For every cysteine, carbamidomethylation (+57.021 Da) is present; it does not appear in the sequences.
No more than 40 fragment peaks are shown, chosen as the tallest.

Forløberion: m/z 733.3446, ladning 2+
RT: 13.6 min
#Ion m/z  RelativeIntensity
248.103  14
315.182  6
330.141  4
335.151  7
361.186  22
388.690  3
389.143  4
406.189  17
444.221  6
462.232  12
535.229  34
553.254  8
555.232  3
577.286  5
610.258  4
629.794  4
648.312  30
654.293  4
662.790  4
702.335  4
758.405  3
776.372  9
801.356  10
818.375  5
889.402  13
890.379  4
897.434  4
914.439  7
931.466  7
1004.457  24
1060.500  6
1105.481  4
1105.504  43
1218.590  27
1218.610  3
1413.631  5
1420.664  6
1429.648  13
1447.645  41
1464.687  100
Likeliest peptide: GW[+3.9949]ITNNQIEACR (90%)
Modified residues: oxidation to kynurenine on W2
Chemical formula: C60H96N20O21S
Monoisotopic mass: 1464.6780 Da
Mass error: -2.3 ppm
Intensity explained: 56%
Cleavages seen: 8 of 11
From protein: Large ribosomal subunit protein uL16 (rplP, B2UMT2)
Protein positions: 41-52
Species: Akkermansia muciniphila
Neutral mass: 1464.675 Da
Order taken from the database: G1-W2, C11-R12
Identified fragments: b2 = 248.103; internal-TNN = 330.141; y2 = 335.151; b3 = 361.186; y6++ = 388.690; y3 = 406.189; b4-H2O = 444.221; b4 = 462.232; y4 = 535.229; y9++ = 553.254; y5 = 648.312; y6 = 776.372; b7-NH3 = 801.356; b7 = 818.375; b8-NH3 = 914.439; b8 = 931.466; y8 = 1004.457; b9 = 1060.500; y9 = 1105.504; y10 = 1218.590

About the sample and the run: Sample species: Akkermansia muciniphila ATCC BAA-835. Conditions of this sample: strain: ATCC BAA-835; treatment: monoculture; medium: BHI base medium; material: cell pellet; time: 24 h. The peptides result from digestion with trypsin. Acquired on timsTOF Pro.